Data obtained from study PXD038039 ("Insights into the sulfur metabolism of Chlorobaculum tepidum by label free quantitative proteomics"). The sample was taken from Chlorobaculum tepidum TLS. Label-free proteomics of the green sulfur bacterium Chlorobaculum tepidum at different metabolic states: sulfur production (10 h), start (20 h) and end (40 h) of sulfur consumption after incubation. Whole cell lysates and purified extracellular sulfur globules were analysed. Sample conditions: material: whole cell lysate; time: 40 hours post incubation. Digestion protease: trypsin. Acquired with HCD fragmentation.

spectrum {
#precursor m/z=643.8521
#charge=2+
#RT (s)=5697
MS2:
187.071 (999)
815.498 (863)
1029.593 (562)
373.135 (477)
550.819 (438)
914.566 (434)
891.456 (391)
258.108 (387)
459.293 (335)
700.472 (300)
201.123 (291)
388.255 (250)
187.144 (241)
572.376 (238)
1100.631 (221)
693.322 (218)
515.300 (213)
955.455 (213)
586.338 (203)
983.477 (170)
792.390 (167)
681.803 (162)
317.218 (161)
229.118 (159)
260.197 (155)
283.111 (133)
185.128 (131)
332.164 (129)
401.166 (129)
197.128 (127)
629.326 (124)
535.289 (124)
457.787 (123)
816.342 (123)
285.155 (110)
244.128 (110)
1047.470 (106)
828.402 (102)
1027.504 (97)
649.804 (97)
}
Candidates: {"DAADVDKLAAGLK": 0.99}
Modified residues: none | Elemental formula: C55H95N15O20 | Intensity explained: 68% | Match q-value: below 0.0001 | From protein: Large ribosomal subunit protein uL10 (rplJ, Q8KG17) | Location: 65-77 | Species: Chlorobaculum tepidum | Order taken from the database: L12-K13
Fragment assignments: 187.07 (b2+), 244.13 (int. DK), 258.11 (b3+), 260.20 (y2+), 317.22 (y3+), 373.14 (b4+), 388.26 (y4+), 401.17 (int. ADVD), 457.79 (y9++), 459.29 (y5+), 515.30 (y10++), 550.82 (y11++), 572.38 (y6+), 586.34 (y12++), 700.47 (y7+), 815.50 (y8+), 828.40 (b8+), 914.57 (y9+), 1027.50 (b11+), 1029.59 (y10+), 1100.63 (y11+)
Likely co-fragmented peptide: ALM(ox)YVEEM(ox)LR [z=2] - 185.13 (b2+), 332.16 (b3+), 693.32 (y5+), 792.39 (y6+), 955.46 (y7+)